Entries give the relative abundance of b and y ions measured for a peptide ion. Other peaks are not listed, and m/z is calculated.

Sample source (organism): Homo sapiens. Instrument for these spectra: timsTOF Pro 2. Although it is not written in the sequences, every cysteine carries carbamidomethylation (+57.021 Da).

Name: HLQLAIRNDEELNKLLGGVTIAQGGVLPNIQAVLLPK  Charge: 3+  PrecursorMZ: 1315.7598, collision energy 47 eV
470.334 238 y4
569.402 238 y5
768.498 904 y7
1092.678 547 y10
1200.174 999 b22++
1205.762 285 y11
1264.203 595 b23++
1292.714 547 b24++
1319.670 523 b11
1321.225 595 b25++
1427.301 595 b27++
1546.932 476 y15
1688.939 238 b32++

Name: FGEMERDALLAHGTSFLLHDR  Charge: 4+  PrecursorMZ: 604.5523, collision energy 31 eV
334.140 656 b3
427.205 252 y3
468.698 293 b8++
523.275 242 y9++
540.289 999 y4
591.804 424 y10++
617.300 515 b11++
627.323 252 y11++
653.373 404 y5
714.340 101 b13++
800.441 434 y6
865.351 222 b7
887.473 222 y7
936.388 404 b8
938.457 222 b17++
988.521 202 y8
1045.542 121 y9
1049.472 484 b9

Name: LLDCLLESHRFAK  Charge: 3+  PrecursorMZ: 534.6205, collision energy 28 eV
365.218 792 y3
502.233 413 b4
521.319 448 y4
550.814 396 y9++
630.830 861 y10++
688.343 448 y11++
744.885 879 y12++
745.410 999 y6
874.453 379 y7
987.537 775 y8

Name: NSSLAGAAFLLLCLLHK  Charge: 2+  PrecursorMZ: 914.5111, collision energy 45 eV
202.082 711 b2
284.172 227 y2
397.256 409 y3
402.198 333 b4
473.235 409 b5
510.340 166 y4
530.257 333 b6
601.294 151 b7
670.370 726 y5
672.331 636 b8
783.455 878 y6
819.400 620 b9
896.539 741 y7
932.484 166 b10
1009.623 999 y8
1156.691 848 y9
1158.652 636 b12
1227.728 818 y10
1298.765 166 y11
1355.787 757 y12
1426.824 681 y13